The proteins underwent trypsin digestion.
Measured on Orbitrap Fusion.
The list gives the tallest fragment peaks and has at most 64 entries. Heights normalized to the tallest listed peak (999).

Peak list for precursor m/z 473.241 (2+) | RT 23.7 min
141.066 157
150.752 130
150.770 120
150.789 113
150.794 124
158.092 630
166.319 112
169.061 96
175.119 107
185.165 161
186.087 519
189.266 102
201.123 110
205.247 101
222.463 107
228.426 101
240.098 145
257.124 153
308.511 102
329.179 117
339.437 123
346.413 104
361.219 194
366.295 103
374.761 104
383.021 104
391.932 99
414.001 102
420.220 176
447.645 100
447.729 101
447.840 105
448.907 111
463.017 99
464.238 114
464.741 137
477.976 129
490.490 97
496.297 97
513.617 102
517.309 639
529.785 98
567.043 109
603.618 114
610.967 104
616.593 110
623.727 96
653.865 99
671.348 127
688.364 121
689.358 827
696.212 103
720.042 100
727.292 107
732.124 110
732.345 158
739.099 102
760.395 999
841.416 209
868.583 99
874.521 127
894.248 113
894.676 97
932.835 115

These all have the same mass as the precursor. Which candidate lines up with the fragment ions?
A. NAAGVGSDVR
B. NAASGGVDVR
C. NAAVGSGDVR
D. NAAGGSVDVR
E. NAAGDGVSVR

Select E (NAAGDGVSVR).

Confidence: firm
Assigned peaks: 158.092: a2; 169.061: b2-NH3; 175.119: y1; 186.087: b2; 240.098: b3-NH3; 257.124: b3; 361.219: y3; 464.238: parent-H2O 2+; 517.309: y5; 671.348: y7-H2O; 689.358: y7; 760.395: y8